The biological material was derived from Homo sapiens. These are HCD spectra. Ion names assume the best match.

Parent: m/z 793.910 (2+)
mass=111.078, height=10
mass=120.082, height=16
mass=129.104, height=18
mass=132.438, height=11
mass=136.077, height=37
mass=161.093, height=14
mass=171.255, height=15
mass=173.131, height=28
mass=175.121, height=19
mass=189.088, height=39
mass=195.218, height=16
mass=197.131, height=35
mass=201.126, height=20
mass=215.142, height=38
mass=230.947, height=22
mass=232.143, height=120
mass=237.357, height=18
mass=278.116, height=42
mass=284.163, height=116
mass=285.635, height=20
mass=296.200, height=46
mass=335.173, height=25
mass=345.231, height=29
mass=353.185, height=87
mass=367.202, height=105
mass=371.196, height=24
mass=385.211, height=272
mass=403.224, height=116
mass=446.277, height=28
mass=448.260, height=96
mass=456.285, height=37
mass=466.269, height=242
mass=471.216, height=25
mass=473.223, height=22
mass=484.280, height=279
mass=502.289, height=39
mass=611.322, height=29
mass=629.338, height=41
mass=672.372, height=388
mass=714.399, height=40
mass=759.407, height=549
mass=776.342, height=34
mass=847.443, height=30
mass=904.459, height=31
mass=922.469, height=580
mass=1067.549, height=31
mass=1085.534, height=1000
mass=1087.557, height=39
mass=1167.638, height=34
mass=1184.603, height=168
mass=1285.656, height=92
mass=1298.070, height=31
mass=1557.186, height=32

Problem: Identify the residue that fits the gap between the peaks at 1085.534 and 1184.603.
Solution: Between the peaks lies a gap of 99.069, matching valine (V), for which the residue mass is 99.068.

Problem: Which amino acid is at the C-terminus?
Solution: Arginine, written R.

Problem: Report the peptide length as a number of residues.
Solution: 14 residues.

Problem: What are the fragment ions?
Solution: 175.12: y1 +R, 232.14: y2 +G, 345.23: y3 +I, 446.28: y4 +T, 672.37: y6 +PE, 759.41: y7 +S, 922.47: y8 +Y, 1085.53: y9 +Y, 1184.60: y10 +V, 1285.66: y11 +T, 189.09: b2 +ST, 403.22: b4 +LT, 502.29: b5 +V, 371.20: y7-18^2+, 904.46: y8-18, 284.16: b3-18, 385.21: b4-18, 484.28: b5-18, 161.09: a2, 173.13: internal-TV-28, 197.13: internal-TL-18, 201.13: internal-TV, 215.14: internal-TL, 136.08: immonium Y

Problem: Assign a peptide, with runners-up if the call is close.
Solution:
- STLTVYYSPETIGR, probability 99%

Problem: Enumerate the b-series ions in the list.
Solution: b2, b4 and b5.

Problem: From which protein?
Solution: B-cell receptor CD22 (CD22, P20273), residues 673 to 686.

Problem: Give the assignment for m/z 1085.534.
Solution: m/z 1085.534, ion y9, the last 9 residues (YYSPETIGR), charge 1+.

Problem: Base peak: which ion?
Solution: m/z 1085.534, ion y9, the last 9 residues (YYSPETIGR), charge 1+.